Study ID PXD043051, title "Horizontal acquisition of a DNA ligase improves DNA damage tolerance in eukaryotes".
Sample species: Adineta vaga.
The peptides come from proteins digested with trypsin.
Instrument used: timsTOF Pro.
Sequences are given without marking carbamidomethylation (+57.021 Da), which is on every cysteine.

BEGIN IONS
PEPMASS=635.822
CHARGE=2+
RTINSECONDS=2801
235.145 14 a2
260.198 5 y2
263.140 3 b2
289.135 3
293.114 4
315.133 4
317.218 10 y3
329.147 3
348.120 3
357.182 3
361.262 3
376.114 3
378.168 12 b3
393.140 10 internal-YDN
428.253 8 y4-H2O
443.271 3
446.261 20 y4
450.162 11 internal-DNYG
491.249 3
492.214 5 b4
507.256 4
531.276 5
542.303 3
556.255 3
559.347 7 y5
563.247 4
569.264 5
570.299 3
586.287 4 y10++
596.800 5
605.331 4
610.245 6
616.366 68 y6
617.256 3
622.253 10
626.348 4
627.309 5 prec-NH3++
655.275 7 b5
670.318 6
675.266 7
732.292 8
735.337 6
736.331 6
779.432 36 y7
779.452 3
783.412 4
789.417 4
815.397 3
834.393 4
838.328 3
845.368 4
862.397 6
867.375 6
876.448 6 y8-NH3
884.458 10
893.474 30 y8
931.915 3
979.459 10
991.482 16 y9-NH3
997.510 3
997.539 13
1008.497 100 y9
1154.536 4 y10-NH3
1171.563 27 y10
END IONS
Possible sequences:
* VYDNYGLEGLK - 99%
Theoretical neutral mass: 1269.6241 Da; Explained intensity: 67%; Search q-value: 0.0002; Neutral mass: 1269.629 Da; Order not shown by the fragments: L10-K11